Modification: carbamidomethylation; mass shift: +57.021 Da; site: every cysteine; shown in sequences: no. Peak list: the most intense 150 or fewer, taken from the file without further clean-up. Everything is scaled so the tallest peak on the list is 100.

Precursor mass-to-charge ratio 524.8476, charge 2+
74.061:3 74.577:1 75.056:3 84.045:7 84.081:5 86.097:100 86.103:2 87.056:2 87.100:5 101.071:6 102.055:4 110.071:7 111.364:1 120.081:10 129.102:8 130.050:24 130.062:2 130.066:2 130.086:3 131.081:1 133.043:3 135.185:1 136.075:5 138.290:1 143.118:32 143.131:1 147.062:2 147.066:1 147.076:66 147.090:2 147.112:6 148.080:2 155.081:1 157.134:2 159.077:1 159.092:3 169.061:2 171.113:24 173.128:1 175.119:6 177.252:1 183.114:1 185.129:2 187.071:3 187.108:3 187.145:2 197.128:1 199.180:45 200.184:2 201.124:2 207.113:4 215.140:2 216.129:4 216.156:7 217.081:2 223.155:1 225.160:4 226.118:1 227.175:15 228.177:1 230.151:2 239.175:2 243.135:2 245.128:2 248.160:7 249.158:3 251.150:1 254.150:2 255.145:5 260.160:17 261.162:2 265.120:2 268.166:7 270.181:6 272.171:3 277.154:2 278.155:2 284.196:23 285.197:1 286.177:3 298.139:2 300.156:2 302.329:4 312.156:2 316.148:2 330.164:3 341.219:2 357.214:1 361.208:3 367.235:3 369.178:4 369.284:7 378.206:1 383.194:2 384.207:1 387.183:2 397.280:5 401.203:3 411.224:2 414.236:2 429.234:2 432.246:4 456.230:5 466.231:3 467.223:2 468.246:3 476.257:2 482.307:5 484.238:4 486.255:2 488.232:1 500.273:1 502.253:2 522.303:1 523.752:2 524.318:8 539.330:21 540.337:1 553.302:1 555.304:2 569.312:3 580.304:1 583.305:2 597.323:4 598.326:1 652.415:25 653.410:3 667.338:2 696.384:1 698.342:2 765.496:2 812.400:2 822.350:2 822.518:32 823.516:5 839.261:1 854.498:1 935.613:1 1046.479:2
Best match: LIGIIGPIPR
Confidence in the match: confident
Next best: none found
Chemical formula: C50H89N13O11
Monoisotopic mass: 1047.6805 Da
Mass error: +0.2 ppm
Bond coverage: 7 of 9
From protein: Kinase/ CMGC DYRK/ Serine/threonine protein kinase (QR46_1034, A0A132NY52)
Stretches of unproven order: P7-I8
Peak identities: 86.097 [L/I immonium], 87.100 [L/I immonium isotope], 143.118 [int. IG-CO], 155.081 [int. GP], 171.113 [int. IG], 175.119 [y1], 199.180 [a2], 200.184 [a2 isotope], 227.175 [b2], 228.177 [b2 isotope], 255.145 [y2-NH3], 268.166 [int. IGP], 272.171 [y2], 284.196 [b3], 285.197 [b3 isotope], 341.219 [int. GIIG], 369.284 [a4], 397.280 [b4], 482.307 [y4], 522.303 [y5-NH3], 539.330 [y5], 540.337 [y5 isotope], 652.415 [y6], 765.496 [y7], 822.518 [y8], 823.516 [y8 isotope]
Probable co-eluting peptide: EGLIISFNELGHSR/3 at m/z 524.61, with 187.071 [b2], 300.156 [b3], 456.230 [y4], 569.312 [y5], 812.400 [y7]

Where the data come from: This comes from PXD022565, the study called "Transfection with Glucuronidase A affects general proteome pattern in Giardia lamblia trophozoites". Derived from Giardia duodenalis assemblage B. Conditions of this sample: strain: WBC6; material: trophozoites; genotype: wild type (untransfected); medium: modified TYI-S-33. Cleavage enzyme: trypsin. Mass spectrometer Q Exactive HF, fragmentation HCD.